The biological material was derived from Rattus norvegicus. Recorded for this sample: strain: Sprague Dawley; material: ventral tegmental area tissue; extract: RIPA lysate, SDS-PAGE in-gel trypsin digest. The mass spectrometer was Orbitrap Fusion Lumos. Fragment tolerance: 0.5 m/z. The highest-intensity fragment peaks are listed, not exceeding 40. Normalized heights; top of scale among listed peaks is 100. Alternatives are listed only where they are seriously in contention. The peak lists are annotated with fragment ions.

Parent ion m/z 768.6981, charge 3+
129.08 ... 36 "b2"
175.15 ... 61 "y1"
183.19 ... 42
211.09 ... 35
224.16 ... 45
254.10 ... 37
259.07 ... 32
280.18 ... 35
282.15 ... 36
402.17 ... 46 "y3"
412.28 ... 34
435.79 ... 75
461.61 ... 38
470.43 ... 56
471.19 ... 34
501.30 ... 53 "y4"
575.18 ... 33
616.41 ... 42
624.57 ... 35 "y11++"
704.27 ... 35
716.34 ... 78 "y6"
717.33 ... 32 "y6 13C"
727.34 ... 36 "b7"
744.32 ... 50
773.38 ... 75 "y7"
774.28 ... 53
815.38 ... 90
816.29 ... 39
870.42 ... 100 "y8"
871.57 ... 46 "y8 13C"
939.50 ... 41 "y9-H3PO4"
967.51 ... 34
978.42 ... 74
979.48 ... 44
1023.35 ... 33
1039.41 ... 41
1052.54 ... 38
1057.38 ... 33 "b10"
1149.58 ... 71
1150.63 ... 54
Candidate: GAQADHFTQTPLS(ph)PGSQVQVR (99%)
Modified residues: phosphorylation on S13; Monoisotopic mass: 2303.0696 Da; Mass error: +1.3 ppm; Backbone bonds with an ion: 9 of 20; Protein: Alanyl-tRNA editing protein Aarsd1 (Aarsd1, Q5XI97); Taxon: Rattus norvegicus